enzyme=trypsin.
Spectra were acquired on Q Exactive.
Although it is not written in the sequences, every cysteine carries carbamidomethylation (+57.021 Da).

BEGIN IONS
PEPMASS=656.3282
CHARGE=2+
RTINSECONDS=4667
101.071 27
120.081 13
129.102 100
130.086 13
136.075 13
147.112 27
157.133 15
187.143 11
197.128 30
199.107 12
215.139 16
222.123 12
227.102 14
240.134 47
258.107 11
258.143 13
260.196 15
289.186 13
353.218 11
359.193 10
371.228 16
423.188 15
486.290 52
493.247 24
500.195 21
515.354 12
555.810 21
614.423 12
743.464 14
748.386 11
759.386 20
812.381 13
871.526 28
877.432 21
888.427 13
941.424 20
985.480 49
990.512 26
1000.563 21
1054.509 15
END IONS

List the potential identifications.
EKLEEFLM[Oxidation]EK (prob. 99%)

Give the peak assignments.
120.081 [F immonium], 129.102 [y(1)-H2O+], 130.086 [y(1)-NH3+], 147.112 [y(1)+], 240.134 [b(2)-H2O+], 258.143 [b(2)+], 353.218 [b(3)-H2O+], 359.193 [y(3)-CH4SO+], 371.228 [b(3)+], 423.188 [y(3)+], 748.386 [y(6)-CH4SO+], 812.381 [y(6)+], 877.432 [y(7)-CH4SO+], 941.424 [y(7)+], 990.512 [y(8)-CH4SO+], 1054.509 [y(8)+]
Probable co-eluting peptide: LAQEGAEVLLAAK, 2+, precursor 656.88. Ions: 289.186 [y(3)+], 515.354 [y(5)+], 614.423 [y(6)+], 743.464 [y(7)+], 871.526 [y(9)+], 1000.563 [y(10)+]